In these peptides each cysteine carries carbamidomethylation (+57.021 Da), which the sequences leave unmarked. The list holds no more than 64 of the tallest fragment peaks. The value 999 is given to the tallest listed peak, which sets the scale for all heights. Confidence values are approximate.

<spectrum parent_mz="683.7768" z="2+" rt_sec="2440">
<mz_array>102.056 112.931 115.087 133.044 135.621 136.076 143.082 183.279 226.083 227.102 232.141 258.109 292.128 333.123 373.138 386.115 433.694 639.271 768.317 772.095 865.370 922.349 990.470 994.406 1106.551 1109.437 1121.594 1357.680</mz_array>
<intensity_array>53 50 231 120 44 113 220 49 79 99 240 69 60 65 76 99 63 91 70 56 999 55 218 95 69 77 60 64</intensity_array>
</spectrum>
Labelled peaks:
102.056,immonium E
115.087,a2
136.076,immonium Y
143.082,b2
227.102,int. EP
232.141,y2
258.109,b3
373.138,b4
639.271,y5
768.317,y6
865.370,y7
994.406,y8
1109.437,y9
Candidates, best first:
1. AADDEPEYEDGR | 99%
Modifications: none; Formula: C55H79N15O26; Calculated mass: 1365.5321 Da; Bonds covered: 7 of 11; From protein: DNA (cytosine-5)-methyltransferase 3A (Dnmt3a, O88508); Order not shown by the fragments: Y8-D10, G11-R12

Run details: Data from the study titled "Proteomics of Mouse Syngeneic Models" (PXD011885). Species: Mus musculus. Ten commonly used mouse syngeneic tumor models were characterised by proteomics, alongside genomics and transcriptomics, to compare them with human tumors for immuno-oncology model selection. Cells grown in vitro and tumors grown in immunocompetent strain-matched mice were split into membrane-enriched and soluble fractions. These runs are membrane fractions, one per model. Sample conditions: strain: EL4; tumor type: T cell lymphoma; extract: membrane-enriched fraction. Proteolysis was carried out with trypsin. The measurements used Q Exactive as the mass spectrometer and HCD for fragmentation.